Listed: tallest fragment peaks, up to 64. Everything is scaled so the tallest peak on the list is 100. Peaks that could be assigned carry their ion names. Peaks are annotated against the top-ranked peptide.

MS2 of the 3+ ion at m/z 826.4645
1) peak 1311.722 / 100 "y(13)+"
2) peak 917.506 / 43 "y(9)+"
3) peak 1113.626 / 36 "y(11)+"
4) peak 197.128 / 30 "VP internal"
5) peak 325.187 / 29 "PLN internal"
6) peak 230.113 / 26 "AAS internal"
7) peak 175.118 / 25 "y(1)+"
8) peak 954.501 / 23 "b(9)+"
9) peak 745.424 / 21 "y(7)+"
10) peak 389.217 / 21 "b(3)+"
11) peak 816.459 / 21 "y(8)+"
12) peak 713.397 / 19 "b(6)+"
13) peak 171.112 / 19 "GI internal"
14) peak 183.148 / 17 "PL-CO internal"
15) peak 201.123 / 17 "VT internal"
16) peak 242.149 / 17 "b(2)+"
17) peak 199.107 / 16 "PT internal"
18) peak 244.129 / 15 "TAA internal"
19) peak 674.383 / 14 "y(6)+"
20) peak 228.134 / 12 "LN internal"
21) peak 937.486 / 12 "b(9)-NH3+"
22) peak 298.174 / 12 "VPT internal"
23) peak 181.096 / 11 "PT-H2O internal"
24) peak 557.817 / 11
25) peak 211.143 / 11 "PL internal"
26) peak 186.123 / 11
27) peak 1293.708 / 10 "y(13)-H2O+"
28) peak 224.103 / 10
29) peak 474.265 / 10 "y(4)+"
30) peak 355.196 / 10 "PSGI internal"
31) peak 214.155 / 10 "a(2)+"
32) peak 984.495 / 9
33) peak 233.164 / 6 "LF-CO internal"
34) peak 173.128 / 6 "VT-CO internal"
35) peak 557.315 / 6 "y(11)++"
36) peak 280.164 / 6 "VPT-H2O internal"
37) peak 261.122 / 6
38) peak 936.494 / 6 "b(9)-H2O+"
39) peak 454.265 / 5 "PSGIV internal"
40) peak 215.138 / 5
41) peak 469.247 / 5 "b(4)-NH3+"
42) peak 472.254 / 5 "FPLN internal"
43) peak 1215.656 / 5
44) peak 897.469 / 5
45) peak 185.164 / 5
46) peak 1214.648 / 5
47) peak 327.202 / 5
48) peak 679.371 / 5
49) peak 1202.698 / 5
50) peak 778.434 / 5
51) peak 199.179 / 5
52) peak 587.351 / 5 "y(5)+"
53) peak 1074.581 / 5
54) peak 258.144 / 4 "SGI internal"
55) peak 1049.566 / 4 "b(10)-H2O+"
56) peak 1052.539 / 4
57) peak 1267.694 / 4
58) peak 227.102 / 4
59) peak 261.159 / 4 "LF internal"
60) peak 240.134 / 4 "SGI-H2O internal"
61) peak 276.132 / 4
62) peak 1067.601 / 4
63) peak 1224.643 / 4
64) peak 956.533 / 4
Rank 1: QLFPLNPSGIVPTPVTAASLGLER
ID confidence: near certain, 99%
Molecular formula: C113H185N29O33; Calculated monoisotopic mass: 2476.3690 Da; Precursor mass error: +1.1 ppm; Share of listed intensity explained: 84%; Cleavages seen: 13 of 23; From protein: GST C-terminal domain-containing protein (PTTT1_LOCUS8794, A0A8J9X1F6); Protein's organism: Phaeodactylum tricornutum; Neutral mass: 2476.372 Da; Order taken from the database: Q1-L2, P4-N6, P7-G9, I10-V11, P12-T13, P14-V15, G21-E23

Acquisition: The sample comes from Phaeodactylum tricornutum. Experimental condition: material: cells. Protease for the digest: trypsin. Data were collected on Q Exactive Plus.